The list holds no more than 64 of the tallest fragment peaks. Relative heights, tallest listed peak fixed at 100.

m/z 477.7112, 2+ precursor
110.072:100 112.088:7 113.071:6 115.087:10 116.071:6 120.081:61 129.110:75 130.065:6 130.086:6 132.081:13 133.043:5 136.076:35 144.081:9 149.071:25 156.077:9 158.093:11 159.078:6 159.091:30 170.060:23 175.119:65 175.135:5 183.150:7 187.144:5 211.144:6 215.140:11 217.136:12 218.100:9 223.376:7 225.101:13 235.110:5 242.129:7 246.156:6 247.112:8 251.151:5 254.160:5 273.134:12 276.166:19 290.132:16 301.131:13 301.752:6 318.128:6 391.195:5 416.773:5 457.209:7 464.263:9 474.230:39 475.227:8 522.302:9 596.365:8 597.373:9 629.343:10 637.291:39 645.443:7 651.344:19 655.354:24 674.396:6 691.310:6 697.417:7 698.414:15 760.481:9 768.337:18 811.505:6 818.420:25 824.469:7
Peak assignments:
mz,ion
175.12,y1 +R
474.23,y4 +PSD
637.29,y5 +Y
768.34,y6 +M
318.13,b2 +WM
158.09,y1-NH3
457.21,y4-NH3
290.13,a2
112.09,imm R-NH3
136.08,imm Y
159.09,imm W
Assignment: WMYPSDR (confidence 95%)
Precursor error: +1.4 ppm
Matched intensity: 28%
Protein: Rabphilin-3A (RPH3A, Q9Y2J0)
Protein positions: 13-19
Measured neutral mass: 953.408 Da
Residues whose order the peaks leave open: P4-D6

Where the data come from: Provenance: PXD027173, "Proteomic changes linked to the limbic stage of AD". The sample was sourced from Homo sapiens. Sample conditions: material: brain tissue, entorhinal cortex; clinical group: Alzheimer's disease (Braak stage III-IV); extract: NAS-d3 chemical acetylation, unenriched peptides (global proteome and acetylome). Enzyme used for proteolysis: trypsin. Spectra from Q Exactive HF, fragmentation method HCD.